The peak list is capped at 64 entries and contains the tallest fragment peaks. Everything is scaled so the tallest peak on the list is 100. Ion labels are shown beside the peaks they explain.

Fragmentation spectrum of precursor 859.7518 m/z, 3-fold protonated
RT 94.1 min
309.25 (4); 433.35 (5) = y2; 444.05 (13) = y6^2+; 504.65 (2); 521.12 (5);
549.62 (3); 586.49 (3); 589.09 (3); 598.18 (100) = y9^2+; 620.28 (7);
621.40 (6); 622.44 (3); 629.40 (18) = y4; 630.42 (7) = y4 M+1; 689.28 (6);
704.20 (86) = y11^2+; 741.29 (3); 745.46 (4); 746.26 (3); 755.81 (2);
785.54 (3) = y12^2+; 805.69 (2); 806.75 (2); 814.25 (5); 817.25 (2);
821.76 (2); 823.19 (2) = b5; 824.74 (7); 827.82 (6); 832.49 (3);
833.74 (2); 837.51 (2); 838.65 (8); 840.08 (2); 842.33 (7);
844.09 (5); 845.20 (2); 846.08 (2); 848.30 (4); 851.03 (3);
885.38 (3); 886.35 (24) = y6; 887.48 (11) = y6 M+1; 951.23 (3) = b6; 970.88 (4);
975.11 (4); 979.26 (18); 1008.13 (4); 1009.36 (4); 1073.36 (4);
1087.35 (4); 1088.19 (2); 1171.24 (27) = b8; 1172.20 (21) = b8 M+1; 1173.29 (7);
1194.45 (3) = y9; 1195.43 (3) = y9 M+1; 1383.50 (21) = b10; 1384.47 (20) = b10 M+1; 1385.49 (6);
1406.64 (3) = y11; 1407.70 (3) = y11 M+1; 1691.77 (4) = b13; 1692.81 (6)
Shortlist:
- (tmt)-DFSEDQGYPDPPNPC(cam)PVGK(tmt) 99%
Elemental formula: C108[13C]8H171N25[15N]2O37S | Theoretical neutral mass: 2576.2259 Da | Intensity explained: 67% | Backbone bonds with an ion: 8 of 18 | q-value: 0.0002 | Protein: Neuroendocrine protein 7B2 (SCG5, P05408) | Protein positions: 106-124 | Organism: Homo sapiens | Observed mass: 2576.234 Da

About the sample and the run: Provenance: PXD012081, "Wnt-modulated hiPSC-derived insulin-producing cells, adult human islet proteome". Taxon: Homo sapiens. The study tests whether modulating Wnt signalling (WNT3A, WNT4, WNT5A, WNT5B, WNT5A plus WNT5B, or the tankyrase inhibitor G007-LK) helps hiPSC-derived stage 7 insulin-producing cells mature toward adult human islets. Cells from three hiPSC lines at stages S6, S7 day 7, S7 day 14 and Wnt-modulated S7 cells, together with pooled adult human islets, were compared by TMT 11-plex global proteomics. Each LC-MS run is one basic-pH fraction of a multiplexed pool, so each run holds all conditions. Experimental condition: run type: fraction series; material: hiPSC-derived pancreatic endocrine cells and adult pancreatic islets (mixed in TMT pool); extract: basic pH reversed-phase peptide fraction. Protein cleavage by trypsin. The spectra come from Orbitrap Fusion, and fragmentation was by CID. Fragments were measured at unit resolution, so match them within 0.5 m/z.